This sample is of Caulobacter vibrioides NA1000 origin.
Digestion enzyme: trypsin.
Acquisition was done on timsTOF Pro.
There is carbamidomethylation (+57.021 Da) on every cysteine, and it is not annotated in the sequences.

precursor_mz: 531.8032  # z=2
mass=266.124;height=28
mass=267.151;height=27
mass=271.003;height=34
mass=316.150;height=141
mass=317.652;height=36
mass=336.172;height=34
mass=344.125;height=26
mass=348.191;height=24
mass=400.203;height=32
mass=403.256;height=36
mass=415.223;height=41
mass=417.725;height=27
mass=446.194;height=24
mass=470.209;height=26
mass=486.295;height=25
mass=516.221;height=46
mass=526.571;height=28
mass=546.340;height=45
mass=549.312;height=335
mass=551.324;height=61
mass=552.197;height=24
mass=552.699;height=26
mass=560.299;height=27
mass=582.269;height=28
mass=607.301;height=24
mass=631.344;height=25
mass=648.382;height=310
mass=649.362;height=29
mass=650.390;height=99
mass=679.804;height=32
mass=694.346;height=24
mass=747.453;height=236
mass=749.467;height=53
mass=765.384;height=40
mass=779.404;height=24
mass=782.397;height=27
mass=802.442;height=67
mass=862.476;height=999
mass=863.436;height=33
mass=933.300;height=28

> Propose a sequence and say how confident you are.
TVDVVFQVR - 0.99

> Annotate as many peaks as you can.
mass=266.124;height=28 unassigned
mass=267.151;height=27 unassigned
mass=271.003;height=34 unassigned
mass=316.150;height=141 b3
mass=317.652;height=36 unassigned
mass=336.172;height=34 unassigned
mass=344.125;height=26 unassigned
mass=348.191;height=24 unassigned
mass=400.203;height=32 unassigned
mass=403.256;height=36 unassigned
mass=415.223;height=41 b4
mass=417.725;height=27 unassigned
mass=446.194;height=24 unassigned
mass=470.209;height=26 unassigned
mass=486.295;height=25 unassigned
mass=516.221;height=46 unassigned
mass=526.571;height=28 unassigned
mass=546.340;height=45 unassigned
mass=549.312;height=335 y4
mass=551.324;height=61 unassigned
mass=552.197;height=24 unassigned
mass=552.699;height=26 unassigned
mass=560.299;height=27 unassigned
mass=582.269;height=28 unassigned
mass=607.301;height=24 unassigned
mass=631.344;height=25 unassigned
mass=648.382;height=310 y5
mass=649.362;height=29 unassigned
mass=650.390;height=99 unassigned
mass=679.804;height=32 unassigned
mass=694.346;height=24 unassigned
mass=747.453;height=236 y6
mass=749.467;height=53 unassigned
mass=765.384;height=40 unassigned
mass=779.404;height=24 unassigned
mass=782.397;height=27 unassigned
mass=802.442;height=67 unassigned
mass=862.476;height=999 y7
mass=863.436;height=33 unassigned
mass=933.300;height=28 unassigned

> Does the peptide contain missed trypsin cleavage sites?
There are none.

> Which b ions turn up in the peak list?
b3 and b4.

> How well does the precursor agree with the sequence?
The calculated m/z equals 531.8007; accordingly, the error equals +4.6 ppm.

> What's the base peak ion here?
The ion y7 gives the peak at m/z 862.476; it corresponds to the last 7 residues (DVVFQVR), charge 1+.